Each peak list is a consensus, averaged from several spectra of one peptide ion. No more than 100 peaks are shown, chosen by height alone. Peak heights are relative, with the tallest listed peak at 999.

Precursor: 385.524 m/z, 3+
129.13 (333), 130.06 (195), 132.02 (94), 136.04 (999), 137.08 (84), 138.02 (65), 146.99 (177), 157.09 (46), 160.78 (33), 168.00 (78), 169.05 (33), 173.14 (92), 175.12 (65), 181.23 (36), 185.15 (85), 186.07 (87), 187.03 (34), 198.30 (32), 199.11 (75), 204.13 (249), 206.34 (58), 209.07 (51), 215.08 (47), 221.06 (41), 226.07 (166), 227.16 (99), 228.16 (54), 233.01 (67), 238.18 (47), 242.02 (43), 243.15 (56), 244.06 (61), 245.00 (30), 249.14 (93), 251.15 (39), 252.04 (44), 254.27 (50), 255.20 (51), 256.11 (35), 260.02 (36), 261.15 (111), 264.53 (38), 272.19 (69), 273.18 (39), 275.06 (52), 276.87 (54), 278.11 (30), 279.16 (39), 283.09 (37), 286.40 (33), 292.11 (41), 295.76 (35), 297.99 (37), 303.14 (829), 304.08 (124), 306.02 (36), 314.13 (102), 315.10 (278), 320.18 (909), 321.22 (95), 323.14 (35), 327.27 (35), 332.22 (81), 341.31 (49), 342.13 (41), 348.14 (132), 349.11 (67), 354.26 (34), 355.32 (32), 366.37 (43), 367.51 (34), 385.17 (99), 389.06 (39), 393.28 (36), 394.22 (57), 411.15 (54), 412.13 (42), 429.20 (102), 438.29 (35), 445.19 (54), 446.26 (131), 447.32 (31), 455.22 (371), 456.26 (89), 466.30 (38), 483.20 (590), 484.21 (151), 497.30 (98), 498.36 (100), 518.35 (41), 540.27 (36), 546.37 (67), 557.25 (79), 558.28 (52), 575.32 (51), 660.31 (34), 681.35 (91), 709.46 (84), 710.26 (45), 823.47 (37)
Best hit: YRYPENQGK
Match confidence: 0.99
Modifications: none; Share of listed intensity explained: 51%; Protein match: Phosphoethanolamine transferase EptC (eptC, P0CB39); Organism: Escherichia coli
Matched peaks: y1-H2O = 129.13, Imm-Y = 136.04, y1 = 146.99, y2-H2O = 186.07, y2 = 204.13, b2-NH3 = 303.14, y3-H2O = 314.13, b2 = 320.18, y3 = 332.22, y4-NH3 = 429.20, y4 = 446.26, y4 iso1 = 447.32, a3 = 455.22, b3 = 483.20, b3 iso1 = 484.21, y5 = 575.32, b5 = 709.46

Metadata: The sample is from Escherichia coli. Precursor fragmentation: HCD. The fragment scans are low resolution (about ±0.5 m/z).